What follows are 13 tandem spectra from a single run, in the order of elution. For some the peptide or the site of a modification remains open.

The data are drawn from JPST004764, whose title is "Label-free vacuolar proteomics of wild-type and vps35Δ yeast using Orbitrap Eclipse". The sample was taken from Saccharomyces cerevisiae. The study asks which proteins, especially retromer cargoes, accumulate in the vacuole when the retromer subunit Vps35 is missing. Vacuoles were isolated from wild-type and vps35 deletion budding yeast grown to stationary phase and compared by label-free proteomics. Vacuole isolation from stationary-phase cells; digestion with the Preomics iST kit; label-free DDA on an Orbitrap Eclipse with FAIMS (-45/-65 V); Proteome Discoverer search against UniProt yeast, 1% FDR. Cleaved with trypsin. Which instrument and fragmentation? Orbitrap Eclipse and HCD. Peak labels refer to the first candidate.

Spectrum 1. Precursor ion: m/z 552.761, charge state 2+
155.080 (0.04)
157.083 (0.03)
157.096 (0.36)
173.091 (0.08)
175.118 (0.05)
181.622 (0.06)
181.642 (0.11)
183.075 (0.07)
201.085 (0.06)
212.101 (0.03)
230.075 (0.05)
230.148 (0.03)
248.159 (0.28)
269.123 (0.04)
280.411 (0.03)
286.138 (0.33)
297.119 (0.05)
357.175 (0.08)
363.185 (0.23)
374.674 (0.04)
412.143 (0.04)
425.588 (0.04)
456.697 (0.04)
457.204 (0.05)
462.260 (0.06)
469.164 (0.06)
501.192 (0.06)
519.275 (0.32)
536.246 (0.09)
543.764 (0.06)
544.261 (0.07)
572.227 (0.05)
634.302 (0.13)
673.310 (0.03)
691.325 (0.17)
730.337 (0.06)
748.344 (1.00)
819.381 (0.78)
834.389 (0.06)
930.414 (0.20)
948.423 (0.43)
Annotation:
- 157.096: b2
- 173.091: internal EA-CO
- 183.075: internal EA-H2O
- 201.085: internal EA
- 230.075: internal GGD
- 230.148: y2-H2O
- 248.159: y2
- 286.138: b3
- 357.175: b4
- 363.185: y3
- 374.674: y8 2+
- 519.275: y5
- 634.302: y6
- 673.310: y7-H2O
- 691.325: y7
- 730.337: y8-H2O
- 748.344: y8
- 819.381: y9
- 930.414: y10-H2O
- 948.423: y10
Matches:
- GVEAGGDGVDTK: secure
PTMs: none | From protein: Tryptophan synthase (TRP5, P00931) | Peptide ends: one end was not made by the enzyme | Stretches of unproven order: G1-V2, G8-V9, T11-K12

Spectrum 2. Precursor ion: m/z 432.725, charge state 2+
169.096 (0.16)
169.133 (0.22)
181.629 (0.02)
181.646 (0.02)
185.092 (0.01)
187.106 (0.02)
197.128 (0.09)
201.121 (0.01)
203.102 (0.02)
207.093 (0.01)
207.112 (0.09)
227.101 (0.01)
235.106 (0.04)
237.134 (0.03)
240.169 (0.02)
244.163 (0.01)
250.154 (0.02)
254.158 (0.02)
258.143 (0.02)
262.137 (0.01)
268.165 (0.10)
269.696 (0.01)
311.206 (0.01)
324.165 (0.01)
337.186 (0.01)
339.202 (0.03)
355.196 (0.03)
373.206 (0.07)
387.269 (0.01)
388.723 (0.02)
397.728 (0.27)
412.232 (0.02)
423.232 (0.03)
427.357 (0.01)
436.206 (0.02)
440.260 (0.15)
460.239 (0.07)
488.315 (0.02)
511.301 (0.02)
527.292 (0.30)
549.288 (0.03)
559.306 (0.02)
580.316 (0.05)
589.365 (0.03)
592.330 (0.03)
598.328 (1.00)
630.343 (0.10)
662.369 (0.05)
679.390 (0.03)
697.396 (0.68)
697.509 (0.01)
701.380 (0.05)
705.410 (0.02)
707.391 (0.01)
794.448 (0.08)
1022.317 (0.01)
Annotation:
- 207.112: a2
- 235.106: b2
- 258.143: y2-H2O
- 355.196: y3-H2O
- 373.206: y3
- 460.239: y4
- 559.306: y5
- 630.343: y6
- 701.380: y7
Matches:
- YAAVSPEK: probable
PTMs: none | From protein: Aromatic/aminoadipate aminotransferase 1 (ARO8, P53090) | Peptide ends: one end was not made by the enzyme | Stretches of unproven order: P6-K8

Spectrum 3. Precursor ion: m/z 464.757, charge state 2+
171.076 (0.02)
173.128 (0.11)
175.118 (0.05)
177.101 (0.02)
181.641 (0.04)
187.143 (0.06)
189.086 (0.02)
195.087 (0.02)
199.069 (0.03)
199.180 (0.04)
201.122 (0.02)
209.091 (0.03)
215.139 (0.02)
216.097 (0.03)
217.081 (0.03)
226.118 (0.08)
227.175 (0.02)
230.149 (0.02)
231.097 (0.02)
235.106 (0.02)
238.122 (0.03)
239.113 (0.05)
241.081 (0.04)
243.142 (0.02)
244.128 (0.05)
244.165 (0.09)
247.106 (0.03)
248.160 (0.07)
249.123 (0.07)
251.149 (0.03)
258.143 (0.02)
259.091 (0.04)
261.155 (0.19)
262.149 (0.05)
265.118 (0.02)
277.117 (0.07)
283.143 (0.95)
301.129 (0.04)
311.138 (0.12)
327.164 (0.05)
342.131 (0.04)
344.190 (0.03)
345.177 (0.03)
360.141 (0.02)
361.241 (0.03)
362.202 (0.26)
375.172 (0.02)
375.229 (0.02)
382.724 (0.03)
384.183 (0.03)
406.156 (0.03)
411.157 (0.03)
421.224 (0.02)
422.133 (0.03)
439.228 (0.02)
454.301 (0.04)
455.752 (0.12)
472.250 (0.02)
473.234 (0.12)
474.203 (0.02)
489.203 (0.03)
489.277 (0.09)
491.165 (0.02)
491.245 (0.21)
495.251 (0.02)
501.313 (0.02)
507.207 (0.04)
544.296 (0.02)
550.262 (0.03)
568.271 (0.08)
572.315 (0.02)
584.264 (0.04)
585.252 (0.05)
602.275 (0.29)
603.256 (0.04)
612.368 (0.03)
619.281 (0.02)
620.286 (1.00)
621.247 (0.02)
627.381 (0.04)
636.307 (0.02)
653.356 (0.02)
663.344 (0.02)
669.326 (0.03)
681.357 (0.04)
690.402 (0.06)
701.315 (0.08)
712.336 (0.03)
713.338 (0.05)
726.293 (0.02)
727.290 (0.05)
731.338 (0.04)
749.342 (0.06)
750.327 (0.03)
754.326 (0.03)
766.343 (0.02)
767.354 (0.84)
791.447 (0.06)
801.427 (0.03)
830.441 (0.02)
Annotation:
- 230.149: y2-H2O
- 239.113: b2
- 248.160: y2
- 361.241: y3
- 439.228: b4
- 455.752: precursor-H2O 2+
- 550.262: b5-H2O
- 568.271: b5
- 653.356: a6
- 663.344: b6-H2O
- 681.357: b6
- 690.402: y6
- 791.447: y7
Matches:
- HTSLELTK: uncertain

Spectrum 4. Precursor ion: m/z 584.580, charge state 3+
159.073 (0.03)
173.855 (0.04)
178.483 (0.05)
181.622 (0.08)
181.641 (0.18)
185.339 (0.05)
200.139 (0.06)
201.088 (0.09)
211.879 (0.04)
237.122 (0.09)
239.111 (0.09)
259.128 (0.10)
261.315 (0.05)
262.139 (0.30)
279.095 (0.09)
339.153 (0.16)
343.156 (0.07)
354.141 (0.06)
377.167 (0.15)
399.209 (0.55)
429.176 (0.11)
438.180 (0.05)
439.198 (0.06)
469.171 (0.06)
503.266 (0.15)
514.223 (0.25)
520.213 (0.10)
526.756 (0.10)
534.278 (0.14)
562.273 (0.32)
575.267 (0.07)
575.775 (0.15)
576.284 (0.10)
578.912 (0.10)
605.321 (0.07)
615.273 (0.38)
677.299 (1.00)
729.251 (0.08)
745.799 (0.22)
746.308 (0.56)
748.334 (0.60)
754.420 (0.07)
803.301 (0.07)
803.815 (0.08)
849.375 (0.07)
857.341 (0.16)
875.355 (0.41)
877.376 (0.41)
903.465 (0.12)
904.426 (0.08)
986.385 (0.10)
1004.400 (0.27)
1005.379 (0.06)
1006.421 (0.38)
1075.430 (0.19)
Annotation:
- 201.088: internal AE
- 262.139: y2
- 279.095: internal YD
- 339.153: b6 2+
- 354.141: internal THD
- 377.167: y3
- 399.209: b4
- 429.176: y7-H2O 2+
- 438.180: y7 2+
- 439.198: b8 2+
- 514.223: y4
- 534.278: a5
- 562.273: b5
- 578.912: precursor-NH3 3+
- 615.273: y5
- 677.299: b6
- 745.799: b13 2+
- 746.308: y6
- 748.334: b7
- 857.341: y7-H2O
- 875.355: y7
- 877.376: b8
- 986.385: y8-H2O
- 1004.400: y8
- 1006.421: b9
- 1075.430: y9
Matches:
- RGANYDAEEMTHDDK: secure
PTMs: none | From protein: High-affinity hexose transporter HXT7 (HXT7, P39004) | Stretches of unproven order: R1-N4, D14-K15

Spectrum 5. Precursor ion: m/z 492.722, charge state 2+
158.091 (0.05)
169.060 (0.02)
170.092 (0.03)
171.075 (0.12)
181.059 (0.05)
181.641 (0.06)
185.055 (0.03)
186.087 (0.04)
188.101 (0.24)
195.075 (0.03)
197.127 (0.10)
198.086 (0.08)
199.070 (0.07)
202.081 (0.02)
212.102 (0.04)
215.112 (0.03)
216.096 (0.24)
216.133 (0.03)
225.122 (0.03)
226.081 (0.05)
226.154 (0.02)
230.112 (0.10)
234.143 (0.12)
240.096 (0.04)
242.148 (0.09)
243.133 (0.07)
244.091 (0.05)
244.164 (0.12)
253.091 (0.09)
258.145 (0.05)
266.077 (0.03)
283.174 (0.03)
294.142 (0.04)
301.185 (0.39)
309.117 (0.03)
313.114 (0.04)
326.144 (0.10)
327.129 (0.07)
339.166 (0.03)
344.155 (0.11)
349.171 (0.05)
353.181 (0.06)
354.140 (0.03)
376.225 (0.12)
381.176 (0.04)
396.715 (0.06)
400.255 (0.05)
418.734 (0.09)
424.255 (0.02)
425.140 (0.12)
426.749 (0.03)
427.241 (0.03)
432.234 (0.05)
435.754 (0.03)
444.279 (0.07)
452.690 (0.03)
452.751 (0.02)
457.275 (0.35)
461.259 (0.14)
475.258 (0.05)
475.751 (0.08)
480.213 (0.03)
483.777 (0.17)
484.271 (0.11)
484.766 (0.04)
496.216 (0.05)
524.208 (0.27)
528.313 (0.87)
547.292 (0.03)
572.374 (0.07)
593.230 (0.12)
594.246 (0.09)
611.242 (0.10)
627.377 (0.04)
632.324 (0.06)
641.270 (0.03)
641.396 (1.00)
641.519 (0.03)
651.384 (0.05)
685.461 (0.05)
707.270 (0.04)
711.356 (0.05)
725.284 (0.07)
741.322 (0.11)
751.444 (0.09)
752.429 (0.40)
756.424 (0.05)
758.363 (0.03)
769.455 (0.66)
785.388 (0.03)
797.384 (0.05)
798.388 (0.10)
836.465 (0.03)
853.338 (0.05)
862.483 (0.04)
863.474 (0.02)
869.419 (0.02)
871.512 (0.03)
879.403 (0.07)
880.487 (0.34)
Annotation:
- 242.148: y2-H2O
- 243.133: y2-NH3
- 253.091: b2
- 354.140: b7-H2O 2+
- 425.140: b4
- 496.216: a5
- 524.208: b5
- 593.230: b6-H2O
- 611.242: b6
- 707.270: b7-H2O
- 725.284: b7
- 853.338: b8
- 869.419: y8
Matches:
- DHGDVSNQL: probable
PTMs: none | From protein: V-type proton ATPase subunit B (VMA2, P16140) | Peptide ends: one end was not made by the enzyme | Stretches of unproven order: G3-D4

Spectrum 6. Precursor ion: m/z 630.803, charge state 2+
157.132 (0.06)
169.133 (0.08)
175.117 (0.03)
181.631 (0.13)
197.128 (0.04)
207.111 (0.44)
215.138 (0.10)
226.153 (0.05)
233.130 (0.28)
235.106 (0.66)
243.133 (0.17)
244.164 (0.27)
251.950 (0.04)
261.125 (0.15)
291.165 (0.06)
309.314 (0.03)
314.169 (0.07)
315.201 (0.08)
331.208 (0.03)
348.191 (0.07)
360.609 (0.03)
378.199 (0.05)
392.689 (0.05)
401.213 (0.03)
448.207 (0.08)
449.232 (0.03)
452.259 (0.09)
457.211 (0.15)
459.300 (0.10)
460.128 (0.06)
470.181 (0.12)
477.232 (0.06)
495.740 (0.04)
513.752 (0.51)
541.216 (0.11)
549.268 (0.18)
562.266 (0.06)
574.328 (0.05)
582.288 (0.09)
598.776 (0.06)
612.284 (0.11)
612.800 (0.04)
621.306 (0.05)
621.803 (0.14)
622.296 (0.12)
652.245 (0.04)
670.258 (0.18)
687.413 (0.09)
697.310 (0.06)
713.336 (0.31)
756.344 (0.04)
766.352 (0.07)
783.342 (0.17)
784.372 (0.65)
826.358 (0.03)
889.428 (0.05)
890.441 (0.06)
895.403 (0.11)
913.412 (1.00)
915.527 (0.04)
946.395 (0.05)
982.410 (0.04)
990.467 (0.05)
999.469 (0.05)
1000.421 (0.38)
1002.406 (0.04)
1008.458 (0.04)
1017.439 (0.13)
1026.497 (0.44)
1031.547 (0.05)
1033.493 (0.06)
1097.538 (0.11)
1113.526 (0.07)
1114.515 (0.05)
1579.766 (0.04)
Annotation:
- 207.111: a2
- 215.138: internal IE-CO
- 226.153: y2-H2O
- 235.106: b2
- 243.133: internal IE
- 244.164: y2
- 314.169: internal AIE
- 315.201: y3
- 348.191: b3
- 392.689: y7 2+
- 448.207: y8-H2O 2+
- 452.259: y4
- 457.211: y8 2+
- 470.181: internal ATC(+57.02)H
- 477.232: b4
- 513.752: y9 2+
- 549.268: y10 2+
- 612.284: y5
- 713.336: y6
- 784.372: y7
- 895.403: y8-H2O
- 913.412: y8
- 946.395: b8
- 1017.439: b9
- 1026.497: y9
- 1097.538: y10
Matches:
- YAIEATC(+57.02)HAPK: secure
PTMs: carbamidomethylation on C7 | From protein: Sterol 24-C-methyltransferase ERG6 (ERG6, P25087) | Peptide ends: one end was not made by the enzyme | Stretches of unproven order: P10-K11

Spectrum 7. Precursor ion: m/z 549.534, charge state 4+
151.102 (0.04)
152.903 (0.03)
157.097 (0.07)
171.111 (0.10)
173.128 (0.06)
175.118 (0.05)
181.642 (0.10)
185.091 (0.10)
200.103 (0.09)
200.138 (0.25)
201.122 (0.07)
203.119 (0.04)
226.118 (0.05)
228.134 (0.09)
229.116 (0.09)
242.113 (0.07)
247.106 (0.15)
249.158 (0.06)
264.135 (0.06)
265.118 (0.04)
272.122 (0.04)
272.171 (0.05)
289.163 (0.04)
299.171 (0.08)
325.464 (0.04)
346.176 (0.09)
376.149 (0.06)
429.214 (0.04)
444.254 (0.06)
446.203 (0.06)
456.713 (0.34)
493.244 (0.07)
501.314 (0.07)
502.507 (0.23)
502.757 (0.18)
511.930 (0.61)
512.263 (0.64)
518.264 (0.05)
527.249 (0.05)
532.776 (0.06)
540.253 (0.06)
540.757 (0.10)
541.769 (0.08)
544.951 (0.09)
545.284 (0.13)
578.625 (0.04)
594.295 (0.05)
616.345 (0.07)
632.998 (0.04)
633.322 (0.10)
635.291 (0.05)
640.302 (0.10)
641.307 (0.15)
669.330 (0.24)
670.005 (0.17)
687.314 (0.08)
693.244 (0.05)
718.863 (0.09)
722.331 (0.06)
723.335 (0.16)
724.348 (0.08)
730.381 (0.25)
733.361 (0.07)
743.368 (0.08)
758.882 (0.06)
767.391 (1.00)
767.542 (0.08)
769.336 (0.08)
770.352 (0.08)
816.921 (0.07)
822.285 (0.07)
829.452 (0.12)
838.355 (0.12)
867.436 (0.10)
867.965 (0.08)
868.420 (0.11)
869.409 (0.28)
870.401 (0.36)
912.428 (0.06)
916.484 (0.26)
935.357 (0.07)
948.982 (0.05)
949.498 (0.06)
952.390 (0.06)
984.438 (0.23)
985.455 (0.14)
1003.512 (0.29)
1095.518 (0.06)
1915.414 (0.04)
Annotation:
- 171.111: b2
- 175.118: y1
- 272.171: y2
- 299.171: b3
- 444.254: y4
- 511.930: y14 3+
- 512.263: y14 3+ 13C
- 544.951: y15 3+
- 545.284: precursor-NH3 4+
- 669.330: y12 2+
- 718.863: y13 2+
- 758.882: y14-NH3 2+
- 767.391: y14 2+
- 816.921: y15 2+
- 948.982: y17 2+
- 1095.518: y10
Matches:
- VAQYTVPVGK(+57.02)AANEHETAPR: favoured

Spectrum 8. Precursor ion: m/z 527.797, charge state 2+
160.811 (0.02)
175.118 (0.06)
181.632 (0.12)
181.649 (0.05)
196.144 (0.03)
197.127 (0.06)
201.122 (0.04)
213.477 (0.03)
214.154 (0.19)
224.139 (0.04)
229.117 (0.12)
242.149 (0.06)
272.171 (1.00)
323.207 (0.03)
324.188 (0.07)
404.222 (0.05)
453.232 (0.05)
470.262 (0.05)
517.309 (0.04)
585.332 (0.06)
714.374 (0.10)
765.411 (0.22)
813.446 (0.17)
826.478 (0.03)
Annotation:
- 175.118: y1
- 201.122: internal VE-CO
- 214.154: a2
- 224.139: b2-H2O
- 229.117: internal VE
- 242.149: b2
- 272.171: y2
- 323.207: b3-H2O
- 324.188: b3-NH3
- 453.232: b4-NH3
- 470.262: b4
- 585.332: y5
- 714.374: y6
- 765.411: b7-H2O
- 813.446: y7
Matches:
- QIVEVVDPR: secure
PTMs: none | From protein: ATP-dependent RNA helicase DBP3 (DBP3, P20447) | Peptide ends: one end was not made by the enzyme | Stretches of unproven order: Q1-I2, V5-D7

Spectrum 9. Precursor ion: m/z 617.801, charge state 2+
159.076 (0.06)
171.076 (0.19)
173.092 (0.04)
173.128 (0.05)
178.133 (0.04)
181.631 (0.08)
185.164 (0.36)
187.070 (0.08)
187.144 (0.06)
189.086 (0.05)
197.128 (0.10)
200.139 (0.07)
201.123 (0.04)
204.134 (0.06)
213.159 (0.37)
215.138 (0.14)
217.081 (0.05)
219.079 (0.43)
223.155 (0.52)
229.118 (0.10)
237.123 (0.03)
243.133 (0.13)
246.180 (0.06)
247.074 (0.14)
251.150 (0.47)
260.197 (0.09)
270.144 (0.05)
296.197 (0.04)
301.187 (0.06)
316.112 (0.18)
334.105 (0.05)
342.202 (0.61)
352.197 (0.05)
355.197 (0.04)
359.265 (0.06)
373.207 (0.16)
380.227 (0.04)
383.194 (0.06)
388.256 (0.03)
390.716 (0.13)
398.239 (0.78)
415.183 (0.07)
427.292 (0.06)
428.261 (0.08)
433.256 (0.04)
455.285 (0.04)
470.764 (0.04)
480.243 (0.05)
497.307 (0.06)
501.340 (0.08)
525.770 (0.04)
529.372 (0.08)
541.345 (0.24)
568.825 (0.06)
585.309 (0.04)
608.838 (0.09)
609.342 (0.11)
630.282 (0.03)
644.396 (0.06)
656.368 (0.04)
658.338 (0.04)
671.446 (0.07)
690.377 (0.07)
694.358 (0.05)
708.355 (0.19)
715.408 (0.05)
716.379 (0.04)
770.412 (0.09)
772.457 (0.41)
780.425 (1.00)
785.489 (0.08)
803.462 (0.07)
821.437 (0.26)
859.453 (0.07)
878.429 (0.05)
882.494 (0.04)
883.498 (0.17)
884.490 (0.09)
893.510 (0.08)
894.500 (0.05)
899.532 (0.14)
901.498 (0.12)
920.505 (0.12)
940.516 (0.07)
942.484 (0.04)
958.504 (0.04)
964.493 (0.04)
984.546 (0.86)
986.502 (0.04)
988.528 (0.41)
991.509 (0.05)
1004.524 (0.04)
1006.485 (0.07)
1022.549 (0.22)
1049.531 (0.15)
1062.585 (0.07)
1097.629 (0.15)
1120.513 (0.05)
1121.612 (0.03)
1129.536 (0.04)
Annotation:
- 219.079: a2
- 246.180: y2
- 247.074: b2
- 334.105: b3
- 359.265: y3
- 529.372: y5
- 644.396: y6
- 772.457: y8
- 901.498: y9
- 988.528: y10
Matches:
- DMSEGADGIIVK: probable
PTMs: none | From protein: Delta-aminolevulinic acid dehydratase (HEM2, P05373) | Stretches of unproven order: D1-M2, G5-A6, G8-I9, V11-K12

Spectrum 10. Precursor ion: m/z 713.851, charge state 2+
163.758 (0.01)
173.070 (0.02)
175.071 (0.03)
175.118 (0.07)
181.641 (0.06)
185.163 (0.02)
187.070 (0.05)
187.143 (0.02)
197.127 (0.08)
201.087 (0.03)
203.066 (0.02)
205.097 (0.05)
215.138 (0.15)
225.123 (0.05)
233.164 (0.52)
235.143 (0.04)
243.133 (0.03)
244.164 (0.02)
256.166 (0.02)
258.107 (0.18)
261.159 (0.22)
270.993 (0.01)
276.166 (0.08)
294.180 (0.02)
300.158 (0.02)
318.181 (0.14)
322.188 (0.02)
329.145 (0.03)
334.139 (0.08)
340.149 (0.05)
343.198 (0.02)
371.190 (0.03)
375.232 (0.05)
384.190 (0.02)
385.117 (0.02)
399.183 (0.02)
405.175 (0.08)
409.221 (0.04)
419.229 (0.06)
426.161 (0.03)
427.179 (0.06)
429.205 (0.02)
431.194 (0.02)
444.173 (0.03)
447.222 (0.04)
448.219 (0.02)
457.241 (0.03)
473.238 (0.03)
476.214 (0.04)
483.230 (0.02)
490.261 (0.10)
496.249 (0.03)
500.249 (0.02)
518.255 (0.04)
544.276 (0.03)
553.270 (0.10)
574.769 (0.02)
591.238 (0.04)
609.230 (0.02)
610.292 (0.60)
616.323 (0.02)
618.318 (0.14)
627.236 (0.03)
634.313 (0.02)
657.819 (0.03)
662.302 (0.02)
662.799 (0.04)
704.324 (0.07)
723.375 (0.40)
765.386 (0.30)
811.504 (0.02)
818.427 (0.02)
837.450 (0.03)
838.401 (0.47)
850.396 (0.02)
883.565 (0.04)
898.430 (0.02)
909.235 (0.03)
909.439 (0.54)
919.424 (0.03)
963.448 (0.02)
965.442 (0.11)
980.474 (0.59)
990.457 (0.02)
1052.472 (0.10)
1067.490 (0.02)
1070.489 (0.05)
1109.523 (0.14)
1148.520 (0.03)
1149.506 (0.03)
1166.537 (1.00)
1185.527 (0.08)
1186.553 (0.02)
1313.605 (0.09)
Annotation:
- 175.071: internal SS
- 175.118: y1
- 187.070: internal GE
- 201.087: internal EA
- 205.097: internal FG
- 233.164: a2
- 258.107: internal GEA
- 261.159: b2
- 318.181: b3
- 322.188: y2
- 329.145: internal GEAA
- 334.139: internal FGE
- 371.190: internal AADI
- 405.175: internal FGEA
- 409.221: y3
- 419.229: a4
- 447.222: b4
- 490.261: a5
- 496.249: y4
- 500.249: b5-H2O
- 518.255: b5
- 553.270: y5
- 574.769: y12-H2O 2+
- 610.292: y6
- 704.324: b7
- 723.375: y7
- 838.401: y8
- 909.439: y9
- 963.448: y10-NH3
- 980.474: y10
- 1109.523: y11
- 1148.520: y12-H2O
- 1149.506: y12-NH3
- 1166.537: y12
- 1313.605: y13
Matches:
- LFGEAADIGGSSFR: secure
PTMs: none | From protein: Vacuolar protein sorting/targeting protein VPS10 (PEP1, P32319) | Peptide ends: one end was not made by the enzyme | Stretches of unproven order: none

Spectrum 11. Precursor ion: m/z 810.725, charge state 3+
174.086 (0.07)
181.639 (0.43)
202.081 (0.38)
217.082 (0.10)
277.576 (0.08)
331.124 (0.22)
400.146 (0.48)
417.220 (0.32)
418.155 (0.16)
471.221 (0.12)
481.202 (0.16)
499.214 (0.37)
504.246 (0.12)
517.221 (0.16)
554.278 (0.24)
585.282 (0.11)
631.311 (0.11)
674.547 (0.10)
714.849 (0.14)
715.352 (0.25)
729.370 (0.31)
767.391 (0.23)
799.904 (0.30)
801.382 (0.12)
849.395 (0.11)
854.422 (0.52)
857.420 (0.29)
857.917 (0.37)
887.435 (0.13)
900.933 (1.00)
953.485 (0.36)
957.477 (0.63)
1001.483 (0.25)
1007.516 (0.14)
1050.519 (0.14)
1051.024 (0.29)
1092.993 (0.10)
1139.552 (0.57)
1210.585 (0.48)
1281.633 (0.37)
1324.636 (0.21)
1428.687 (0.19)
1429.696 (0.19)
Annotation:
- 174.086: a2
- 202.081: b2
- 217.082: internal SE
- 331.124: b3
- 400.146: b4-H2O
- 417.220: y4
- 418.155: b4
- 499.214: b5-H2O
- 517.221: b5
- 554.278: y5
- 714.849: y15 2+
- 767.391: y8
- 799.904: y17 2+
- 854.422: y9
- 857.420: y18 2+
- 857.917: y18 2+ 13C
- 900.933: y19 2+
- 953.485: y10
- 957.477: y20 2+
- 1050.519: y22 2+
- 1051.024: y22 2+ 13C
- 1139.552: y12
- 1210.585: y13
- 1281.633: y14
- 1428.687: y15
- 1429.696: y15 13C
Matches:
- NSESVLSN(+0.98)GIFAAGEVSGGVHGANR: secure
PTMs: deamidation on N8 | From protein: Fumarate reductase 2 (OSM1, P21375) | Stretches of unproven order: N1-S2, G9-I10, G14-E15, G18-V20, G22-R25

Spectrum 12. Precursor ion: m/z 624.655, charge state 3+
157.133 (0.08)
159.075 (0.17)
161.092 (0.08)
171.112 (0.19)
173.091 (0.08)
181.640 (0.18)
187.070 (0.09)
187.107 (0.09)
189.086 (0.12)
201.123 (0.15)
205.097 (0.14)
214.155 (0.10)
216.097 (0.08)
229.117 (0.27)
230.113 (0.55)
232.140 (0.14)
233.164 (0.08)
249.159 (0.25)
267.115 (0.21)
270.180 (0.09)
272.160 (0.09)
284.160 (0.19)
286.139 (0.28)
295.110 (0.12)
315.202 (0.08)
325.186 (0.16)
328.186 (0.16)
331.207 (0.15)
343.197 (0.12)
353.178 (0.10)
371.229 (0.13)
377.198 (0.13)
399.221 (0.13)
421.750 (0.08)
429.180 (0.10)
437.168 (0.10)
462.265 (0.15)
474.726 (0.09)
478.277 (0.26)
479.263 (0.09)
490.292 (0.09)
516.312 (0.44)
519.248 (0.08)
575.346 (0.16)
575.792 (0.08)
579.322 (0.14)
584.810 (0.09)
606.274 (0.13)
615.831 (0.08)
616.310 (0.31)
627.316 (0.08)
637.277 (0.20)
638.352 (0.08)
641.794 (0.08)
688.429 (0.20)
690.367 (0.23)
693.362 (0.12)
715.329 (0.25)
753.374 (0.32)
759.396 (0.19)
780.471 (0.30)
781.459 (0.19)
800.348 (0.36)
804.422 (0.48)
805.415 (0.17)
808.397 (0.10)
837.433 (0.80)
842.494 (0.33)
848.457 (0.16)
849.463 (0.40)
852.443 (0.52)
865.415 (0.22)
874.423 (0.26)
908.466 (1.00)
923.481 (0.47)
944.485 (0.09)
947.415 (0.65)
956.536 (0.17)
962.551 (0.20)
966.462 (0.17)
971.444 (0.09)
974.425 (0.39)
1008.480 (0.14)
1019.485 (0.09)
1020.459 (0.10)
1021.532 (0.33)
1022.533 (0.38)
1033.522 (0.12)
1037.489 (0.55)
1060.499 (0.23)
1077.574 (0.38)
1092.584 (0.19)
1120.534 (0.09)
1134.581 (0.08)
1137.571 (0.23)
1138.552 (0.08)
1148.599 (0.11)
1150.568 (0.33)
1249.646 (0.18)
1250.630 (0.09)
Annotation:
- 187.107: y1-NH3
- 205.097: b2
- 516.312: y4
- 519.248: y8 2+
- 575.792: y9 2+
- 616.310: y10-H2O 2+
- 759.396: y6
- 874.423: y7
- 1019.485: y8-H2O
- 1020.459: y8-NH3
- 1037.489: y8
- 1150.568: y9
- 1249.646: y10
Matches:
- FGFTAVVIYDNEPKSK(+57.02): outside chance
- FGFTAVVIYDNEPK(+57.02)SK: outside chance

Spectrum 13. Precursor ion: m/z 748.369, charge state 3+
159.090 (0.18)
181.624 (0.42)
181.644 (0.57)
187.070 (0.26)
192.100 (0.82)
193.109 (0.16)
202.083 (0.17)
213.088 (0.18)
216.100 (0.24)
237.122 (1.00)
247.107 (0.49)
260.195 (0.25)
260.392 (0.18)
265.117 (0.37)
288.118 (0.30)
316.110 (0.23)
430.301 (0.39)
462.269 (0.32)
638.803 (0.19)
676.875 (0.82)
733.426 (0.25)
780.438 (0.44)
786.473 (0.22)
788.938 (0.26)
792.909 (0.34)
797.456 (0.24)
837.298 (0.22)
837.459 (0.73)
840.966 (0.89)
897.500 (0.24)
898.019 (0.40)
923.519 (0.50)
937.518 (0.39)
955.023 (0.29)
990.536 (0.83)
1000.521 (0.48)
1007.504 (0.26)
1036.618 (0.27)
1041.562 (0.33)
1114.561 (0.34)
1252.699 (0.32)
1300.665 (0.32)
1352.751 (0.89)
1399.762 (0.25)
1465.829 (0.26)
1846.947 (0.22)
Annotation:
- 213.088: b2-H2O
- 288.118: b3
- 780.438: y6
- 792.909: y13 2+
- 837.459: y7
- 1000.521: y8
- 1114.561: y9
- 1300.665: y10
Matches:
- ETGEELGQVK(+58.01)NYGPFTFLR: uncertain